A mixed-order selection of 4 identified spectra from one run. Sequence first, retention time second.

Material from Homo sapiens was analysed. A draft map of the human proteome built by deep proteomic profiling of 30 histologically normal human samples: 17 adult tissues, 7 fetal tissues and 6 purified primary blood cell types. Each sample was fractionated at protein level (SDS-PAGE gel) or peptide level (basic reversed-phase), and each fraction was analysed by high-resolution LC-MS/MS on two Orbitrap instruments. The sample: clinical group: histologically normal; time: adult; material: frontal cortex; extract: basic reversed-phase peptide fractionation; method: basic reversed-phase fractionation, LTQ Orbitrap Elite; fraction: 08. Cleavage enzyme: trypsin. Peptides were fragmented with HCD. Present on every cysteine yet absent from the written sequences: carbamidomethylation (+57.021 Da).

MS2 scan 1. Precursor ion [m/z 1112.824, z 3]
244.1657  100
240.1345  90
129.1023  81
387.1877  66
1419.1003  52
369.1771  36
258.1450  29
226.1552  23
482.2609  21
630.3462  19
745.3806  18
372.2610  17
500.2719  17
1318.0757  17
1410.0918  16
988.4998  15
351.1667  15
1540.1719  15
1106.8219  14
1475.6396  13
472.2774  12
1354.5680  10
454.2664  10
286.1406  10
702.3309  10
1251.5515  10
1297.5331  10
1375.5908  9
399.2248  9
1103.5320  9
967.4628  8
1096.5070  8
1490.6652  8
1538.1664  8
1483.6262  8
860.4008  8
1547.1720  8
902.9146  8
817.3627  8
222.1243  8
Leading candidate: EKEISDDEAEEEKGEKEEEDKDDEEKPK (0.99)
Identified fragments:
244.1657  100 [y2]
240.1345  90 [b2-H2O]
129.1023  81 [y1-H2O]
387.1877  66 [b3]
1419.1003  52 [y24++]
369.1771  36 [b3-H2O]
258.1450  29 [b2]
226.1552  23 [y2-H2O]
482.2609  21 [b4-H2O]
630.3462  19 [y5]
745.3806  18 [y6]
372.2610  17 [y3]
500.2719  17 [b4]
1318.0757  17 [y22++]
1410.0918  16 [b24-NH3++]
988.4998  15 [y8]
351.1667  15 [unknown]
1540.1719  15 [y26++]
1106.8219  14 [parent-H2O+++]
1475.6396  13 [y25++]
472.2774  12 [a4]
1354.5680  10 [unknown]
454.2664  10 [unknown]
286.1406  10 [unknown]
702.3309  10 [b6]
1251.5515  10 [y21-H2O++]
1297.5331  10 [unknown]
1375.5908  9 [y23++]
399.2248  9 [unknown]
1103.5320  9 [y9]
967.4628  8 [unknown]
1096.5070  8 [unknown]
1490.6652  8 [y12]
1538.1664  8 [b26-H2O++]
1483.6262  8 [unknown]
860.4008  8 [y7]
1547.1720  8 [b26++]
902.9146  8 [y15++]
817.3627  8 [b7]
222.1243  8 [unknown]
RT (min): 26.8

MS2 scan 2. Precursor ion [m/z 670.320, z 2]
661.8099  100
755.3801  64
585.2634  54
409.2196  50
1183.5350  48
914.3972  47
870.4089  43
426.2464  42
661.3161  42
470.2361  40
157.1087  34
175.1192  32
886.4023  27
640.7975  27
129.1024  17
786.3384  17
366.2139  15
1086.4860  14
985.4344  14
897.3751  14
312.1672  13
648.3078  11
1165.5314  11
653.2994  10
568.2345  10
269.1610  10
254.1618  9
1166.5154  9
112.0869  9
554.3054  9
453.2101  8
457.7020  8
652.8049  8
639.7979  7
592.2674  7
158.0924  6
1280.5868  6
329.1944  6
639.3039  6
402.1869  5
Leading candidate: RPTDDSNQPPGR (0.99)
Identified fragments:
661.8099  100 [parent-NH3++]
755.3801  64 [y7]
585.2634  54 [b5]
409.2196  50 [y4-NH3]
1183.5350  48 [y11]
914.3972  47 [b8]
870.4089  43 [y8]
426.2464  42 [y4]
661.3161  42 [parent-H2O++]
470.2361  40 [b4]
157.1087  34 [y1-H2O]
175.1192  32 [y1]
886.4023  27 [a8]
640.7975  27 [unknown]
129.1024  17 [unknown]
786.3384  17 [b7]
366.2139  15 [unknown]
1086.4860  14 [y10]
985.4344  14 [y9]
897.3751  14 [b8-NH3]
312.1672  13 [y3-NH3]
648.3078  11 [unknown]
1165.5314  11 [b11]
653.2994  10 [unknown]
568.2345  10 [b5-NH3]
269.1610  10 [unknown]
254.1618  9 [b2]
1166.5154  9 [y11-NH3]
112.0869  9 [immonium R-NH3]
554.3054  9 [y5]
453.2101  8 [b4-NH3]
457.7020  8 [b8++]
652.8049  8 [unknown]
639.7979  7 [unknown]
592.2674  7 [y11++]
158.0924  6 [y1-NH3]
1280.5868  6 [unknown]
329.1944  6 [y3]
639.3039  6 [unknown]
402.1869  5 [unknown]
RT (min): 15.1

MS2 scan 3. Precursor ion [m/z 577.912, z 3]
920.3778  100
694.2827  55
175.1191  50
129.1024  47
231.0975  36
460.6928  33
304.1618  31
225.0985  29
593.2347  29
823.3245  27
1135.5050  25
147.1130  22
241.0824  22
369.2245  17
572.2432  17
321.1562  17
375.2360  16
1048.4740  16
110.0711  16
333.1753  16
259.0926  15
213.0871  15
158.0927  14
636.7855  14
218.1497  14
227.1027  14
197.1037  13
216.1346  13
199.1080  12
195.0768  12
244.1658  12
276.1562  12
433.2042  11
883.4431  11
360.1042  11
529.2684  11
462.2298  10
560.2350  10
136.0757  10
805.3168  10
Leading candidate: EENSHSKPETCEER (0.99)
Identified fragments:
920.3778  100 [y7]
694.2827  55 [y5]
175.1191  50 [y1]
129.1024  47 [unknown]
231.0975  36 [a2]
460.6928  33 [y7++]
304.1618  31 [y2]
225.0985  29 [int. SH]
593.2347  29 [y4]
823.3245  27 [y6]
1135.5050  25 [y9]
147.1130  22 [unknown]
241.0824  22 [b2-H2O]
369.2245  17 [unknown]
572.2432  17 [parent-NH3+++]
321.1562  17 [unknown]
375.2360  16 [unknown]
1048.4740  16 [y8]
110.0711  16 [immonium H]
333.1753  16 [unknown]
259.0926  15 [b2]
213.0871  15 [unknown]
158.0927  14 [y1-NH3]
636.7855  14 [y10++]
218.1497  14 [unknown]
227.1027  14 [int. PE]
197.1037  13 [int. SH-CO]
216.1346  13 [int. SK]
199.1080  12 [int. PE-CO]
195.0768  12 [unknown]
244.1658  12 [unknown]
276.1562  12 [unknown]
433.2042  11 [y3]
883.4431  11 [unknown]
360.1042  11 [unknown]
529.2684  11 [unknown]
462.2298  10 [unknown]
560.2350  10 [unknown]
136.0757  10 [unknown]
805.3168  10 [y6-H2O]
RT (min): 12.9

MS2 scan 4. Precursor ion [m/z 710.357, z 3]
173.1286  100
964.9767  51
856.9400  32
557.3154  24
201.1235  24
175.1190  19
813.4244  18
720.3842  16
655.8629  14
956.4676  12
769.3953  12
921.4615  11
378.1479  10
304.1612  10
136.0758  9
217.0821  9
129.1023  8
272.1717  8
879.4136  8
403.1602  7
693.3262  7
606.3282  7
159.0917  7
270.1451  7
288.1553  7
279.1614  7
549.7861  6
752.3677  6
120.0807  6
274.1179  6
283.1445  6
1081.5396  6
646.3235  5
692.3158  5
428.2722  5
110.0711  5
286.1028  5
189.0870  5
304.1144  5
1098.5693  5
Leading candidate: SLSESWEVINSKPDERPR (0.99)
Identified fragments:
173.1286  100 [a2]
964.9767  51 [y16++]
856.9400  32 [y14++]
557.3154  24 [y4]
201.1235  24 [b2]
175.1190  19 [y1]
813.4244  18 [y13++]
720.3842  16 [y12++]
655.8629  14 [y11++]
956.4676  12 [y16-NH3++]
769.3953  12 [y6]
921.4615  11 [y15++]
378.1479  10 [unknown]
304.1612  10 [unknown]
136.0758  9 [unknown]
217.0821  9 [int. SE]
129.1023  8 [unknown]
272.1717  8 [y2]
879.4136  8 [unknown]
403.1602  7 [int. ESW]
693.3262  7 [unknown]
606.3282  7 [y10++]
159.0917  7 [immonium W]
270.1451  7 [b3-H2O]
288.1553  7 [b3]
279.1614  7 [y4++]
549.7861  6 [y9++]
752.3677  6 [y6-NH3]
120.0807  6 [unknown]
274.1179  6 [int. SW]
283.1445  6 [unknown]
1081.5396  6 [y9-NH3]
646.3235  5 [unknown]
692.3158  5 [unknown]
428.2722  5 [y3]
110.0711  5 [unknown]
286.1028  5 [int. SES-H2O]
189.0870  5 [int. SE-CO]
304.1144  5 [int. SES]
1098.5693  5 [y9]
RT (min): 49.8